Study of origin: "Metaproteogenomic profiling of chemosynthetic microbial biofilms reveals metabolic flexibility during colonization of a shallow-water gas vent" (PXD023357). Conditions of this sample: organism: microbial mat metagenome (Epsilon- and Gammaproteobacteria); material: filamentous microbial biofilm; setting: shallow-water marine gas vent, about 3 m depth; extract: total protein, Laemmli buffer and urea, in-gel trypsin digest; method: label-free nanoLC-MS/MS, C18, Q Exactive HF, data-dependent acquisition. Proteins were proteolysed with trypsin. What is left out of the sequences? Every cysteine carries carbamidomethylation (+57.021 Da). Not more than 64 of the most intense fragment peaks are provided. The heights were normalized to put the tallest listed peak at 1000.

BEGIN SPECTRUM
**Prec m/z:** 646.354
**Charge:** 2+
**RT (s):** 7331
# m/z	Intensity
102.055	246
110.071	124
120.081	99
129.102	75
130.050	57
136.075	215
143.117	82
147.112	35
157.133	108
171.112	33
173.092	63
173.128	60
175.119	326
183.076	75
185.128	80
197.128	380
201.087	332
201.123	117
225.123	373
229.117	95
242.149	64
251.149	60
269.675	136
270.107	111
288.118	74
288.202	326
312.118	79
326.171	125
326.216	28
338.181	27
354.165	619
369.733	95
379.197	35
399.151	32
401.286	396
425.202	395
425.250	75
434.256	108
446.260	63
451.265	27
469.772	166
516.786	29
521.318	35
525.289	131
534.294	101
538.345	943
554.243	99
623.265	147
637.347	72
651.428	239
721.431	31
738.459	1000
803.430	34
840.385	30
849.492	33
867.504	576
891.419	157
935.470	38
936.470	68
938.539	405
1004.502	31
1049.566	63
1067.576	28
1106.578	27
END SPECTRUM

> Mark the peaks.
y1 (175.119), y2 (288.202), y3 (401.286), y4 (538.345), y5 (651.428), y5²⁺ (326.216), y6 (738.459), y6²⁺ (369.733), y7 (867.504), y7²⁺ (434.256), y8 (938.539), y8²⁺ (469.772), y9 (1067.576), y9²⁺ (534.294), b2 (225.123), b3 (354.165), b4 (425.202), b5 (554.243), b8 (891.419), b9 (1004.502), y4-NH3 (521.318), y6-NH3 (721.431), y7-H2O (849.492), y7-H2O²⁺ (425.250), y9-H2O (1049.566), y9-H2O²⁺ (525.289), b6-H2O (623.265), a2 (197.128), a3 (326.171), p-H2O²⁺ (637.347), int(EA-CO) (173.092), int(SI-CO) (173.128), int(EA-H2O) (183.076), int(EA) (201.087), int(SI) (201.123), int(IH) (251.149), int(AES-H2O) (270.107), int(AES) (288.118), int(SIH) (338.181), int(SIHI) (451.265), imm. E (102.055), imm. H (110.071)

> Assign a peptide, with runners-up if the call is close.
1) (pyro)-QLEAESIHILR (near certain)

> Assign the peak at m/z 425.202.
m/z 425.202 is labelled b4, which refers to the first 4 residues (QLEA), charge 1+.

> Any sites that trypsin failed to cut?
None present.